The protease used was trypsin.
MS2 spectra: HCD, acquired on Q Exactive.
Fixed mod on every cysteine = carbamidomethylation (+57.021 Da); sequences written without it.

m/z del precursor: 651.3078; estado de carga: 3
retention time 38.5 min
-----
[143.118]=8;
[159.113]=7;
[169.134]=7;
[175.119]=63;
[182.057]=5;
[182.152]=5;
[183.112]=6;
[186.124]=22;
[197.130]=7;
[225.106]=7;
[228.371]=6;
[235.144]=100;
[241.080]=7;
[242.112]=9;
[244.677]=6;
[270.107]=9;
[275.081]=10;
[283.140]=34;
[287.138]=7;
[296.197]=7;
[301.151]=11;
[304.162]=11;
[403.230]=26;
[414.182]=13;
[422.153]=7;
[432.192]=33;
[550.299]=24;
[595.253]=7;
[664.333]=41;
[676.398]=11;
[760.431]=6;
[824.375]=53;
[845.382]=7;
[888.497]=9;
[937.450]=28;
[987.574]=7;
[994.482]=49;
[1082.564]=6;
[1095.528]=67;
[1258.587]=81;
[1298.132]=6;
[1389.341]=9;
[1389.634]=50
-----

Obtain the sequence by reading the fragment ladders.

Neutral precursor mass: 1950.902 Da, from m/z 651.3078 at charge 3+.

The y ions, taken from the C-terminus, build up from water plus a proton (19.018):
y1 175.119: +156.101 = R
y2 304.162: +129.043 = E
y3 403.230: +99.068 = V
y4 550.299: +147.069 = F
y5 664.333: +114.034 = N
y6 824.375: +160.042 = C(+57.02)
y7 937.450: +113.075 = L/I
y8 994.482: +57.032 = G
y9 1095.528: +101.046 = T
y10 1258.587: +163.059 = Y
y11 1389.634: +131.047 = M
Remainder from the last y ion to MH+: 562.27 = unidentified residues

Partial sequence: <gap 562.27>MYTGLCNFVER. Leu and Ile weigh the same, so both are written L.

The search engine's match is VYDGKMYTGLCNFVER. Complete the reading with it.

VYDGK accounts for the 562.27 gap (calc. 562.275).
Whole peptide: calculated 1950.897 Da, measured 1950.902.

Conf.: 99%
Peak identities: 175.12 y1+ | 186.12 internal GK | 235.14 a2+ | 275.08 internal CN | 287.14 y2-NH3+ | 301.15 internal DGK | 304.16 y2+ | 403.23 y3+ | 422.15 internal CNF | 432.19 internal DGKM | 550.30 y4+ | 664.33 y5+ | 824.38 y6+ | 845.38 y14++ | 937.45 y7+ | 994.48 y8+ | 1095.53 y9+ | 1258.59 y10+ | 1389.63 y11+